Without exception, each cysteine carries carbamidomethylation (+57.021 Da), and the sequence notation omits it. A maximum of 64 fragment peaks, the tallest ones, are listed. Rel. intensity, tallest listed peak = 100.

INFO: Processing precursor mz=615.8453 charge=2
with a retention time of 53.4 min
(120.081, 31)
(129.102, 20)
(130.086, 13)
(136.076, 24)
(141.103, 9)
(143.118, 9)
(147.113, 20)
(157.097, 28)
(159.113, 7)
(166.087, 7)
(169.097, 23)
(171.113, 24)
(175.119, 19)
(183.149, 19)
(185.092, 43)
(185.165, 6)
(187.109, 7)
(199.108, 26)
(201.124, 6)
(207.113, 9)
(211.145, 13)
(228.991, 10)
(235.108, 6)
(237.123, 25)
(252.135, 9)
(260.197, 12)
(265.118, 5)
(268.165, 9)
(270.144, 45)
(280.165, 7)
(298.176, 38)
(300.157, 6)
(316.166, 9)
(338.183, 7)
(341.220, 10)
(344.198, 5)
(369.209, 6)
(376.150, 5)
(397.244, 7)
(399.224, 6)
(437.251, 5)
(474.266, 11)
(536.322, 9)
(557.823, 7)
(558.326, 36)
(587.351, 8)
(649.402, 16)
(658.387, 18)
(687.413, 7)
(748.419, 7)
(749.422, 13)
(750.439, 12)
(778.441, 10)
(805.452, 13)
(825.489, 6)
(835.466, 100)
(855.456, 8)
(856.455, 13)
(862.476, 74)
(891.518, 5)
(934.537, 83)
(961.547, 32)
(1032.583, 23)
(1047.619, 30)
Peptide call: TPAVGFAIGIER (99%)
Modifications: none
Calculated mass: 1229.6768 Da
Precursor mass error: -0.6 ppm
Share of listed intensity explained: 32%
Backbone bonds with an ion: 8 of 11
Order taken from the database: T1-P2, G9-E11
Annotation: y1 175.12, y4 474.27, y5 587.35, y6 658.39, y7 805.45, y8 862.48, y9 961.55, y10 1032.58, b2 199.11, b3 270.14, b4 369.21, b3-H2O 252.14, a2 171.11, a4 341.22, PAV internal 268.17, GIE internal 300.16, immonium F 120.08

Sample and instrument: The sample: organism: Metallosphaera javensis and Candidatus Micrarchaeota ARM-1; material: whole cells; treatment: co-culture with symbiont ARM-1. Proteins were digested with trypsin. Peptides were fragmented with HCD and the spectra were recorded on Orbitrap Exploris 480.